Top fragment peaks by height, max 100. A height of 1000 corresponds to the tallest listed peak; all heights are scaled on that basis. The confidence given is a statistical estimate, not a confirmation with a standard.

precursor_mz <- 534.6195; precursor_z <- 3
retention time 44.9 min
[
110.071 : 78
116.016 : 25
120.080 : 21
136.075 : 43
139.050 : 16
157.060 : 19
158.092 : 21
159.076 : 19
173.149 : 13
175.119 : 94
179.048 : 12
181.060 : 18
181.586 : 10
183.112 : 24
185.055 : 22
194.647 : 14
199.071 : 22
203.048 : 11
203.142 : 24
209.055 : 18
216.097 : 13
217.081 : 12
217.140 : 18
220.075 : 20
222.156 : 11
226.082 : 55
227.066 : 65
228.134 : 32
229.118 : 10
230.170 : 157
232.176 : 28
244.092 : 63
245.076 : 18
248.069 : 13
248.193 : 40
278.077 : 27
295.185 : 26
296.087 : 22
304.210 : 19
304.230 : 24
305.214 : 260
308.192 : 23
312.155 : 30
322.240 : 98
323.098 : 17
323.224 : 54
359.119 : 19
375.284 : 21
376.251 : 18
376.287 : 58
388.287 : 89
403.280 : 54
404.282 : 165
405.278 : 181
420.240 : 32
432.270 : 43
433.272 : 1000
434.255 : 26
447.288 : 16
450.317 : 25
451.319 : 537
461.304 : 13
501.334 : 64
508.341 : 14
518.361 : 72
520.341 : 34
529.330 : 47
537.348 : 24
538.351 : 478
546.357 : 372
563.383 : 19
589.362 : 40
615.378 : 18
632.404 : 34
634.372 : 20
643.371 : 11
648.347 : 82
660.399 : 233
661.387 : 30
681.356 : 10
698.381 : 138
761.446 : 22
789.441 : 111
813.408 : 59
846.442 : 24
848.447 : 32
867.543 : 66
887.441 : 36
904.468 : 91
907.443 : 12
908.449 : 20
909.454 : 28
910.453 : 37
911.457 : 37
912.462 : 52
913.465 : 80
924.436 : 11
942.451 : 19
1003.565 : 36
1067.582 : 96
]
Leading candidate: [+304.2071]-QLNEDC[+57.0215]SK[+304.2071]
ID confidence: 0.99
Modified residues: a TMTpro tag on the N-terminus, carbamidomethylation on C6 and a TMTpro tag on K8 | Elemental formula: C54[13C]14H114N14[15N]4O23S | Matched intensity: 62% | Cleavages seen: 7 of 7 | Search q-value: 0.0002 | Taxon: Mus musculus | Observed mass: 1600.837 Da | Stretches of unproven order: none
Labelled peaks:
y1+: 451.319
y2+: 538.351
y3+: 698.381
y4+: 813.408
y5+: 942.451
b1+: 433.272
b2+: 546.357
b3+: 660.399
b4+: 789.441
b5+: 904.468
y2-H2O+: 520.341
y3-NH3+: 681.356
y5-H2O+: 924.436
b2-NH3+: 529.330
b3-NH3+: 643.371
b5-NH3+: 887.441
a1+: 405.278
a2+: 518.361
a3+: 632.404
a4+: 761.446
int NE-CO: 216.097
int ED-CO: 217.081
int C[+57.0215]S-CO: 220.075
int NE-H2O: 226.082
int ED-H2O: 227.066
int LN: 228.134
int NE: 244.092
int ED: 245.076
int C[+57.0215]S: 248.069
int NED: 359.119
whole tag: 305.214

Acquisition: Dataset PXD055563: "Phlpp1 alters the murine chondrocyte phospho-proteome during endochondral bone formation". Taxonomy: Mus musculus. The sample: material: chondrocytes; extract: total protein (unenriched); fraction: 10. Proteins were subjected to digestion with trypsin. Instrument | Orbitrap Fusion Lumos.